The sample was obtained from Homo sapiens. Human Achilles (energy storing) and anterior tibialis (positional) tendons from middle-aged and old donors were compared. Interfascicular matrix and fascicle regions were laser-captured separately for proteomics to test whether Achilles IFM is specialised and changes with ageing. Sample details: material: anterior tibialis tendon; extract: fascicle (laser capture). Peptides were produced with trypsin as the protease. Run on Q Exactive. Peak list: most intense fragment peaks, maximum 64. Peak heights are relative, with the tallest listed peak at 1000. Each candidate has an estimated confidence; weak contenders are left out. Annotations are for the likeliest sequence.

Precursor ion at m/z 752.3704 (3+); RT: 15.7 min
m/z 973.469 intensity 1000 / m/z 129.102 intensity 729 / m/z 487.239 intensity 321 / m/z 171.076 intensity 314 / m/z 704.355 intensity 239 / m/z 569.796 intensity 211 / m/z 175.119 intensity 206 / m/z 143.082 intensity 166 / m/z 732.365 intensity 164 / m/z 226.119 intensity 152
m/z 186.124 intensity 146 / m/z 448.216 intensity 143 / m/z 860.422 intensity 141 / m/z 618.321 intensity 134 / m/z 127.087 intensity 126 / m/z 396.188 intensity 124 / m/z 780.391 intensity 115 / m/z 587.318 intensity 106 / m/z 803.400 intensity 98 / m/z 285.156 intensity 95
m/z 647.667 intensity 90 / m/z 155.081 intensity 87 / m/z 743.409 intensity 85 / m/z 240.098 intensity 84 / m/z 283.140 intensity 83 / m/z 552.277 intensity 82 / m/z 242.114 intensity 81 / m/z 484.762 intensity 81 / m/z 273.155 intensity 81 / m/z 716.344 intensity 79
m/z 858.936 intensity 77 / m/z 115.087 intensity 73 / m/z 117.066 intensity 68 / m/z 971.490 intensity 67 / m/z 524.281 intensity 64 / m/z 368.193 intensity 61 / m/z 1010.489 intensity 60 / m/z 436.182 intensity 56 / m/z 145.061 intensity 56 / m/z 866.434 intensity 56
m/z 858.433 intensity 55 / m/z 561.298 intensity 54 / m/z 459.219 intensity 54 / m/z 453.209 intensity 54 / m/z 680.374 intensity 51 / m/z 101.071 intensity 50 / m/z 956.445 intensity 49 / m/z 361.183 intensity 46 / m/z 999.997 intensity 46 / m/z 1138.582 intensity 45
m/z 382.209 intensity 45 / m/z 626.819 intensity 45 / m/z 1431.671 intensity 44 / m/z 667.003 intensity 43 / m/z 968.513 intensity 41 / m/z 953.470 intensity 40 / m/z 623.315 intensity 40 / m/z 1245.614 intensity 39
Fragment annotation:
175.12 → y(1)
361.18 → y(3)
448.22 → y(4)
561.30 → y(5)
618.32 → y(6)
732.37 → y(7)
803.40 → y(8)
860.42 → y(9)
973.47 → y(10)
487.24 → y(10)²⁺
1245.61 → y(13)
623.32 → y(13)²⁺
1431.67 → y(15)
716.34 → y(15)²⁺
780.39 → y(16)²⁺
858.43 → y(18)²⁺
704.36 → y(22)³⁺
145.06 → b(2)
1010.49 → b(11)
956.45 → y(10)-NH3
240.10 → b(3)-H2O
117.07 → a(2)
127.09 → GP-CO internal
143.08 → P(+15.99)G-CO internal
155.08 → GP internal
171.08 → P(+15.99)G internal
186.12 → KG internal
226.12 → PQ internal
242.11 → P(+15.99)GA internal
273.16 → SGK internal
283.14 → GPQ internal
285.16 → QGV internal
382.21 → PQGV internal
396.19 → P(+15.99)GPQ internal
453.21 → P(+15.99)GPQG internal
552.28 → P(+15.99)GPQGV internal
101.07 → immonium Q
858.94 → y(18)²⁺ isotope
ID: GSP(+15.99)GPQGVKGESGKP(+15.99)GANGLSGER
Match probability: 70%
Alternatives: anything else 30%
Neutral mass: 2254.089 Da